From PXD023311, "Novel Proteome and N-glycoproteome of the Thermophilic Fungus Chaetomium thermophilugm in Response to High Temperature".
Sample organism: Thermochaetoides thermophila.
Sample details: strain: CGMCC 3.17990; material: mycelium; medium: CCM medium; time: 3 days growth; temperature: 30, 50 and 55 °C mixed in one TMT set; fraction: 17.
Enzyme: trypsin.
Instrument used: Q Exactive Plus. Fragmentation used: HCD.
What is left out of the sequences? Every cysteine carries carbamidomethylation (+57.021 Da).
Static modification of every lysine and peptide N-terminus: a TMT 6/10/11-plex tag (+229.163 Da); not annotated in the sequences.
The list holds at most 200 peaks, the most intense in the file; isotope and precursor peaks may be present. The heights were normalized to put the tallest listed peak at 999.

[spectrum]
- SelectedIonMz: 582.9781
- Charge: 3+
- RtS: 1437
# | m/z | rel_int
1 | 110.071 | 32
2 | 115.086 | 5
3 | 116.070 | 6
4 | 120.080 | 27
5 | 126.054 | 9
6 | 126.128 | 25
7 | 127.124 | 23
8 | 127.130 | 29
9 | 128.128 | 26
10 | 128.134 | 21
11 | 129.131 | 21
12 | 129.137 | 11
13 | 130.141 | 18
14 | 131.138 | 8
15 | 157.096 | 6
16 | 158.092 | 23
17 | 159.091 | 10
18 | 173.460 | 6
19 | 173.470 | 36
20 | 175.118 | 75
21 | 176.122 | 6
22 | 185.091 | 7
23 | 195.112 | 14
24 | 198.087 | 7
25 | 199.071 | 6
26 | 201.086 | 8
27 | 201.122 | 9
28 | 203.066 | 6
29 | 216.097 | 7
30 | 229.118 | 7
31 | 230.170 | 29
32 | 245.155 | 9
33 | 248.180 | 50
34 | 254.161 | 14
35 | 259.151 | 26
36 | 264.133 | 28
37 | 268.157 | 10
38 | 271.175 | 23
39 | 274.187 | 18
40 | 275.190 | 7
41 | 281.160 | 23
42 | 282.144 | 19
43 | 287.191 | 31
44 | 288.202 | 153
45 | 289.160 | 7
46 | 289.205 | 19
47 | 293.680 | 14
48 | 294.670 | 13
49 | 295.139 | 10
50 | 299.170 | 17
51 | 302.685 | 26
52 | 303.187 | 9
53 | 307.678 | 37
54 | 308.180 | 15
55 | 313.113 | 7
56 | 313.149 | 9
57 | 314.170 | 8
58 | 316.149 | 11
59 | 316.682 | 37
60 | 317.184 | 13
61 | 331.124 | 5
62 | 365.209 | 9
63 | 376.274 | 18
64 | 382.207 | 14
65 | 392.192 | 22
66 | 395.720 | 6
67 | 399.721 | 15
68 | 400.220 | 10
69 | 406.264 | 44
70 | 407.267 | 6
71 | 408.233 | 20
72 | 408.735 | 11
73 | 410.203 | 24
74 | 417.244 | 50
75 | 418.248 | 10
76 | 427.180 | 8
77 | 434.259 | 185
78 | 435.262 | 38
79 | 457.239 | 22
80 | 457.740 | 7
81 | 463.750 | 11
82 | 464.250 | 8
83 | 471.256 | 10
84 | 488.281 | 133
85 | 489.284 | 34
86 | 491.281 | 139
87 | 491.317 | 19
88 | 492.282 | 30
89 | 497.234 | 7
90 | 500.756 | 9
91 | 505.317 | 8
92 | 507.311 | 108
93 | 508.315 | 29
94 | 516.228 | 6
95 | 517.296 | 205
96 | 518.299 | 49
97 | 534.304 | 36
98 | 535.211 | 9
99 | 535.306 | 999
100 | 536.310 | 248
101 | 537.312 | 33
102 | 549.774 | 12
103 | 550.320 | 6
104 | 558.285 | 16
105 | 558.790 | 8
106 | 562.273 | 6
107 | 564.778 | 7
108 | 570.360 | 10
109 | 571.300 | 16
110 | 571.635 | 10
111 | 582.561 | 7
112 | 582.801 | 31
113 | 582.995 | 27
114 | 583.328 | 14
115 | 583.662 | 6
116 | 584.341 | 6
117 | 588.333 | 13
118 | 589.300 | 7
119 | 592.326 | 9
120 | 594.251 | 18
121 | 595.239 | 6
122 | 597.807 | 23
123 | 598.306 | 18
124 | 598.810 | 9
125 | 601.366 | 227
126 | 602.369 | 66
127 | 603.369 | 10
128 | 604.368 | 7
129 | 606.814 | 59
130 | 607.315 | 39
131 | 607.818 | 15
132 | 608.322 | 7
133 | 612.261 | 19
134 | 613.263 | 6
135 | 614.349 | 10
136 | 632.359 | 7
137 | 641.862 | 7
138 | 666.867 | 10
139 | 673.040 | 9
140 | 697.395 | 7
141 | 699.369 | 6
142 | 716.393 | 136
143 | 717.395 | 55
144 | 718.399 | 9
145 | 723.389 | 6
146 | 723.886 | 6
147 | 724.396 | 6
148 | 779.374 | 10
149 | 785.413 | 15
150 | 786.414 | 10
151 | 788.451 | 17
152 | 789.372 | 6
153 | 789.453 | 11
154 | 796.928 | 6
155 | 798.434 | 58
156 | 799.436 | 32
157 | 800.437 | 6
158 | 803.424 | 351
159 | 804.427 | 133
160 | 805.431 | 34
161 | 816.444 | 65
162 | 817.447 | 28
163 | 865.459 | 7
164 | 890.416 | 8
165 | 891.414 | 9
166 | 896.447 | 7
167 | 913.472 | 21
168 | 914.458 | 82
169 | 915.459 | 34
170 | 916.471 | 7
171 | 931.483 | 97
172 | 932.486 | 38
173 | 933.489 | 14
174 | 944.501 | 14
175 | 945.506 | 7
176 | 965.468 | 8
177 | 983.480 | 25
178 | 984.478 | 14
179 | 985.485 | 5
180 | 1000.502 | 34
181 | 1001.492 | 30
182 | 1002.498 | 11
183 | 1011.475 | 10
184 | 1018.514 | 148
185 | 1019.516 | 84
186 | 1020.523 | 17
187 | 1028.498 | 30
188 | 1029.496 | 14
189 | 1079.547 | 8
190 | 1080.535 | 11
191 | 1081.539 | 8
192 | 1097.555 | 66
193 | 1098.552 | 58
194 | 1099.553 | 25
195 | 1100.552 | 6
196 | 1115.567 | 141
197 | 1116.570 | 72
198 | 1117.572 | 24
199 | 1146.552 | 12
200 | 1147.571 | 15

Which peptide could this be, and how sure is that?
1. GFTPPSQSDLAELR, near certain, 99%

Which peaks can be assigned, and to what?
Imm-F at 120.080 | reporter ion at 126.128 | reporter ion at 127.124 | reporter ion at 127.130 | reporter ion at 128.128 | reporter ion at 128.134 | reporter ion at 129.131 | reporter ion at 129.137 | reporter ion at 130.141 | reporter ion at 131.138 | PS-CO internal at 157.096 | y1-NH3 at 158.092 | y1 at 175.118 | y1 13C at 176.122 | PS internal at 185.091 | PP internal at 195.112 | SQ-H2O internal at 198.087 | AE internal at 201.086 | DL-CO internal at 201.122 | SD internal at 203.066 | SQ internal at 216.097 | DL internal at 229.118 | cleaved tag at 230.170 | PPS-H2O internal at 264.133 | y2-NH3 at 271.175 | PPS internal at 282.144 | b1 at 287.191 | y2 at 288.202 | y2 13C at 289.205 | PSQ-H2O internal at 295.139 | QSD-H2O internal at 313.113 | PSQ internal at 313.149 | LAE internal at 314.170 | SDL internal at 316.149 | QSD internal at 331.124 | a2 at 406.264 | a2 13C at 407.267 | PPSQ internal at 410.203 | y3 at 417.244 | y3 13C at 418.248 | b2 at 434.259 | b2 13C at 435.262 | y8-H2O++ at 457.239 | y8-H2O++ 13C at 457.740 | y4-NH3 at 471.256 | y4 at 488.281 | y4 13C at 489.284 | PPSQS internal at 497.234 | y9-H2O++ at 500.756 | a3 at 507.311 | a3 13C at 508.315 | b3-H2O at 517.296 | b3-H2O 13C at 518.299 | b3 at 535.306 | b3 13C at 536.310 | b3 13C2 at 537.312 | y10-NH3++ at 549.774 | y10++ at 558.285 | y10++ 13C at 558.790 | y11-H2O++ at 597.807 | y11-H2O++ 13C at 598.306 | y11-H2O++ 13C2 at 598.810 | y5 at 601.366 | y5 13C at 602.369 | y5 13C2 at 603.369 | a4 at 604.368 | y11++ at 606.814 | y11++ 13C at 607.315 | y11++ 13C2 at 607.818 | y11++ 13C3 at 608.322 | PPSQSD internal at 612.261 | PPSQSD internal 13C at 613.263 | b4-H2O at 614.349 | b4 at 632.359 | y6-NH3 at 699.369 | y6 at 716.393 | y6 13C at 717.395 | y6 13C2 at 718.399 | y7-H2O at 785.413 | y7-H2O 13C at 786.414 | a6 at 788.451 | a6 13C at 789.453 | b6-H2O at 798.434 | b6-H2O 13C at 799.436 | b6-H2O 13C2 at 800.437 | y7 at 803.424 | y7 13C at 804.427 | y7 13C2 at 805.431 | b6 at 816.444 | b6 13C at 817.447 | y8-H2O at 913.472 | y8-NH3 at 914.458 | y8-NH3 13C at 915.459 | y8 at 931.483 | y8 13C at 932.486 | y8 13C2 at 933.489 | b7 at 944.501 | b7 13C at 945.506 | y9-H2O at 1000.502 | y9-NH3 at 1001.492 | y9-NH3 13C at 1002.498 | y9 at 1018.514 | y9 13C at 1019.516 | y9 13C2 at 1020.523 | y10-H2O at 1097.555 | y10-H2O 13C at 1098.552 | y10-H2O 13C2 at 1099.553 | y10-H2O 13C3 at 1100.552 | y10 at 1115.567 | y10 13C at 1116.570 | y10 13C2 at 1117.572 | b9 at 1146.552

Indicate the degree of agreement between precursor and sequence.
m/z (calc) = 582.9790; error = -1.5 ppm.

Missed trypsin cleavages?
Missed cleavages: none.

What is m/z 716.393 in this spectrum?
That peak, m/z 716.393, is y6: the last 6 residues (DLAELR), charge 1+.

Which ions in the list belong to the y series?
y1, y2, y3, y4, y5, y6, y7, y8, y9, y10 and y11.